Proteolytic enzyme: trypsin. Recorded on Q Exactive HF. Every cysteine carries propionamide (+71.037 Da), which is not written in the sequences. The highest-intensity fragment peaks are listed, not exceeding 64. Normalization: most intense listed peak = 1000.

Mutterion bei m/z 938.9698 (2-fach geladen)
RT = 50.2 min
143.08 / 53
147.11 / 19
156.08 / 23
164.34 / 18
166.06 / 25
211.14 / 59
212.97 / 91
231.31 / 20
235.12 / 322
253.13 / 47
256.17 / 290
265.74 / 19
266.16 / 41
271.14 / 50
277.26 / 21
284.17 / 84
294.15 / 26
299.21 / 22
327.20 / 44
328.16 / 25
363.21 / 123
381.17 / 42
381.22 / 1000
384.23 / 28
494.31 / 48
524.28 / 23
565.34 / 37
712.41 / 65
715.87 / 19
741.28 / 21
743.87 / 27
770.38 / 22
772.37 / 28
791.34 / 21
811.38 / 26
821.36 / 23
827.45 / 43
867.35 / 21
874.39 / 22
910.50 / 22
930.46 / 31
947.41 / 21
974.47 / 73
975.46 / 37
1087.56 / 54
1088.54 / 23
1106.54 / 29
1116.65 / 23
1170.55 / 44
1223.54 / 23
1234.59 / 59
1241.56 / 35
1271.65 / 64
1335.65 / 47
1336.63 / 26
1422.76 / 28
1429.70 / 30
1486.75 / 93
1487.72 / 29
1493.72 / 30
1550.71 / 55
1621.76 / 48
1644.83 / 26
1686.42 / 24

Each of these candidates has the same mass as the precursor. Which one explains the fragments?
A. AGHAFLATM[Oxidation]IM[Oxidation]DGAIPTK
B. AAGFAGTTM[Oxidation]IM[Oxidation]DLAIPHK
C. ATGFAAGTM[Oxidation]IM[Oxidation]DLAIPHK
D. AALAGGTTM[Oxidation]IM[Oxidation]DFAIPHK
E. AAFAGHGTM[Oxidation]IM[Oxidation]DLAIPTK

Chosen: D (AALAGGTTM[Oxidation]IM[Oxidation]DFAIPHK). b and y ions matched: 1 for A, 6 for B, 6 for C, 19 for D and 2 for E.

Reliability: firm
Marked peaks: 143.08 = b2 | 147.11 = y1 | 211.14 = int(IP) | 235.12 = int(PH) | 256.17 = b3 | 266.16 = y2-18 | 284.17 = y2 | 299.21 = a4 | 327.20 = b4 | 363.21 = y3-18 | 381.22 = y3 | 384.23 = b5 | 494.31 = y4 | 524.28 = b7-18 | 565.34 = y5 | 712.41 = y6 | 772.37 = b9-18 | 811.38 = y15^2+ | 827.45 = y7 | 930.46 = p-17^2+ | 974.47 = y8 | 1087.56 = y9 | 1234.59 = y10 | 1271.65 = y11-64 | 1335.65 = y11 | 1493.72 = y13 | 1550.71 = y14 | 1621.76 = y15